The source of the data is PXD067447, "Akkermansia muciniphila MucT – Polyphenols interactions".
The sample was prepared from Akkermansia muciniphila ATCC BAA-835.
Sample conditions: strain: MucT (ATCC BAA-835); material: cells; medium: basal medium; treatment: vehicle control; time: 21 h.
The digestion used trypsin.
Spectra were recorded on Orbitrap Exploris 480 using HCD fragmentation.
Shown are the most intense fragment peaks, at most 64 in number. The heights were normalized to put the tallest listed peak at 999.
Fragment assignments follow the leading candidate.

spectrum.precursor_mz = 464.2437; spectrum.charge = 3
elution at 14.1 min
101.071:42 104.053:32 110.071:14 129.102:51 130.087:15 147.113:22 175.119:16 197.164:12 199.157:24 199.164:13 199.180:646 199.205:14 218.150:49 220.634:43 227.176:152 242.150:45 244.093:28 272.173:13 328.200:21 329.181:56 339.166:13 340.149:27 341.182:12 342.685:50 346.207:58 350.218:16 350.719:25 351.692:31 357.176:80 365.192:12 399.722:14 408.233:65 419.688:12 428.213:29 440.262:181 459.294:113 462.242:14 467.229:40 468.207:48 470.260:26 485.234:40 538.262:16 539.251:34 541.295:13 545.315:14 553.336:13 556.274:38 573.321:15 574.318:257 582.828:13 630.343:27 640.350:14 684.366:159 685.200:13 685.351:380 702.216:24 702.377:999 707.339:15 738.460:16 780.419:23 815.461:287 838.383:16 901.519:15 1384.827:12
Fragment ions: 440.262 y4 | 220.634 y4^2+ | 467.229 b8-18^2+ | 104.053 imm. M | 630.343 y11^2+ | 738.460 y7 | 838.383 b7 | 175.119 y1 | 901.519 y8 | 272.173 y2 | 553.336 y5 | 419.688 b7^2+
Matches:
#1 MDDKYGKLPAPR (90%)
Modified residues: none
Error: +1.3 ppm
Backbone bonds with an ion: 7 of 11
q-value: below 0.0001
Protein match: Lipolytic protein G-D-S-L family (Amuc_1544, B2ULH8)
Probable co-eluting peptide: IIQDLQAK (2+, m/z 464.78): 147.113 y1 | 218.150 y2 | 227.176 b2 | 346.207 y3 | 459.294 y4 | 470.260 b4 | 574.318 y5 | 702.377 y6 | 815.461 y7